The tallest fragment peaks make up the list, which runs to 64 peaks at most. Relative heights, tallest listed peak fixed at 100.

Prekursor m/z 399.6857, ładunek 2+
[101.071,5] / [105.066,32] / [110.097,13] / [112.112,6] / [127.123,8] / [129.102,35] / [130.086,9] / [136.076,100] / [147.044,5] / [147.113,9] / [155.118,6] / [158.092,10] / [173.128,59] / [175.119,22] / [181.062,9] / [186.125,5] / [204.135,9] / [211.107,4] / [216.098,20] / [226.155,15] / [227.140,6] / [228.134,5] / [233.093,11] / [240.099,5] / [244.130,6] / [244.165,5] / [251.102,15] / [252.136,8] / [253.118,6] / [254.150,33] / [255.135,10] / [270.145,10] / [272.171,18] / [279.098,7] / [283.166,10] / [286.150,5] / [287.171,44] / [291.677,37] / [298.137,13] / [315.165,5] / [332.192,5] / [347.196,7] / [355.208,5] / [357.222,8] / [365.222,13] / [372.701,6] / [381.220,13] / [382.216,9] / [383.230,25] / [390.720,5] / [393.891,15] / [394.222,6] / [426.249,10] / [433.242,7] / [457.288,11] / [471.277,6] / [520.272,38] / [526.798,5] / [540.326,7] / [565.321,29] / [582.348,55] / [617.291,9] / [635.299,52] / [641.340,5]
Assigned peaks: 101.071 is imm. Q, 129.102 is y1-H2O, 130.086 is y1-NH3, 136.076 is imm. Y, 147.113 is y1, 186.125 is y2-H2O, 204.135 is y2, 251.102 is a2, 279.098 is b2, 315.165 is y3-NH3, 332.192 is y3, 433.242 is y4, 520.272 is y5, 617.291 is y6-H2O, 635.299 is y6
Top candidate: YDSTQGK [0.99]
Molecular formula: C33H51N9O14 | Precursor mass error: +1.6 ppm | Explained intensity: 31% | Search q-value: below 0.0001 | Protein match: Glyceraldehyde-3-phosphate dehydrogenase (Amuc_1417, B2UKW7) | Position in protein: 46-52 | Measured neutral mass: 797.357 Da | Residues the ladder does not order: none

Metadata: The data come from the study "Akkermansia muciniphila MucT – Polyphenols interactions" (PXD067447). The sample material stems from Akkermansia muciniphila ATCC BAA-835. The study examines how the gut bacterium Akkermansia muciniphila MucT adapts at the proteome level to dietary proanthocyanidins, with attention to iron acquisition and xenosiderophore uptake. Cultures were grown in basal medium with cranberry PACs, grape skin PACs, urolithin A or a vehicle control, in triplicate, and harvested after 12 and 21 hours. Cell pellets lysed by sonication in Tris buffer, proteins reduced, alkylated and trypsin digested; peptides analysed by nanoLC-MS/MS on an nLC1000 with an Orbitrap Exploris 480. Sample conditions: strain: MucT (ATCC BAA-835); material: cells; medium: basal medium; treatment: vehicle control; time: 21 h. The protein sample was treated with trypsin for digestion. Note that the data were acquired on Orbitrap Exploris 480 with HCD fragmentation.